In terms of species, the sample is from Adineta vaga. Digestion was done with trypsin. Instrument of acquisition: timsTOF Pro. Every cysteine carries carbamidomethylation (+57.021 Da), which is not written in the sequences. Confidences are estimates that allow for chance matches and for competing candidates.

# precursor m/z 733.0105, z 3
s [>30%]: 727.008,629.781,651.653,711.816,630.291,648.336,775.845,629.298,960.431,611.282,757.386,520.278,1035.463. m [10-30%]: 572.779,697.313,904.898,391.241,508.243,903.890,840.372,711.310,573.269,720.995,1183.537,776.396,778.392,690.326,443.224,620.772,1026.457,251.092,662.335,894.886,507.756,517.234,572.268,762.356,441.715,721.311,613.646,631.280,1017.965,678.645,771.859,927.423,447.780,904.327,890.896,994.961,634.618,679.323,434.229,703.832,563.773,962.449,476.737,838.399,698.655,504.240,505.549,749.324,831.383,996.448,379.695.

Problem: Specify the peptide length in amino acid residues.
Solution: Peptide length = 17 residues.

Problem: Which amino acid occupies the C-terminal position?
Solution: Lysine [K].

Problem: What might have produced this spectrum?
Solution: EDDRLKQEEDYQQELMK
Match probability: 0.99

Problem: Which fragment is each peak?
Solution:
391.241  y3
520.278  y4
648.336  y5
776.396  y6
1183.537  y9
651.653  y15^3+
757.386  b6
443.224  b7^2+
572.268  b9^2+
629.781  b10^2+
711.310  b11^2+
903.890  b14^2+
960.431  b15^2+
379.695  y6-H2O^2+
711.816  y11-H2O^2+
611.282  b5-H2O
620.772  b10-H2O^2+
894.886  b14-H2O^2+
727.008  p-H2O^3+